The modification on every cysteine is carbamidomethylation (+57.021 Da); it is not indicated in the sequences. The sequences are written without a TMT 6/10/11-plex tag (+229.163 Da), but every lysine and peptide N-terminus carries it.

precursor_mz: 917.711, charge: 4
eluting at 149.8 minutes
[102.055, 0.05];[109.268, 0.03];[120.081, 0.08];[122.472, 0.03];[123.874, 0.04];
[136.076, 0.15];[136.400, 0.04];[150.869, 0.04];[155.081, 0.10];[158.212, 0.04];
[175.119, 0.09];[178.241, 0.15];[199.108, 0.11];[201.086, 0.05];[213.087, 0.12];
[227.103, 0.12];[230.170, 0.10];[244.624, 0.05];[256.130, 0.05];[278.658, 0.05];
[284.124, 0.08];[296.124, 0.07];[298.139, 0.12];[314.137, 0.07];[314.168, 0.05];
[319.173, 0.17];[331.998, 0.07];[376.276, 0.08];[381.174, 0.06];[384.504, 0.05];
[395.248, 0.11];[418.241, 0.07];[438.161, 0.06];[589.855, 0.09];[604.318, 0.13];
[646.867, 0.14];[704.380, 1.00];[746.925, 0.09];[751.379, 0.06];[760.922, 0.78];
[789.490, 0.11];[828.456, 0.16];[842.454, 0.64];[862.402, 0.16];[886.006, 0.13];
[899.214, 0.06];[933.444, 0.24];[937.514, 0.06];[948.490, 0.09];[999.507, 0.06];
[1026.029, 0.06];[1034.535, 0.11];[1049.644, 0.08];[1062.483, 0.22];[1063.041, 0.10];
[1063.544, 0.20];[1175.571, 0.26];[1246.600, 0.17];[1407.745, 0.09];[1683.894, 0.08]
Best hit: KSDLFQDDLYPDTAGPEAALEAEEWVSGR
Est. probability: 0.99
Chemical formula: C157[13C]8H249N37[15N]2O55; Share of listed intensity explained: 80%; Bonds covered: 18 of 28; Neutral mass: 3666.815 Da
Identified fragments:
175.119,y1
319.173,y3
418.241,y4
604.318,y5
862.402,y7
933.444,y8
1062.483,y9
1175.571,y10
1246.600,y11
789.490,b3
395.248,b3^2
1049.644,b5
646.867,b7^2
1407.745,b8
704.380,b8^2
760.922,b9^2
1683.894,b10
842.454,b10^2
948.490,b12^2
1034.535,b14^2
1063.041,b15^2
1026.029,b14-NH3^2
155.081,internal GP
199.108,internal PE-CO
201.086,internal EA
213.087,internal PD
227.103,internal PE
284.124,internal GPE
296.124,internal PDT-H2O
298.139,internal PEA
314.137,internal PDT
102.055,immonium E
120.081,immonium F
136.076,immonium Y
230.170,intact tag
1063.544,b15^2 iso1

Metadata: The sample originates from Felis catus. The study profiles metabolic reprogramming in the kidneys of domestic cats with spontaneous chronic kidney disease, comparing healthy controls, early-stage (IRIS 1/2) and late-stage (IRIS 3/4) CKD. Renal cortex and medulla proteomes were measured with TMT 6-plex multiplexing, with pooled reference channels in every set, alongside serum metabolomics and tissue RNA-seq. Protease: trypsin. Mass spectrometer used: Orbitrap Fusion Lumos.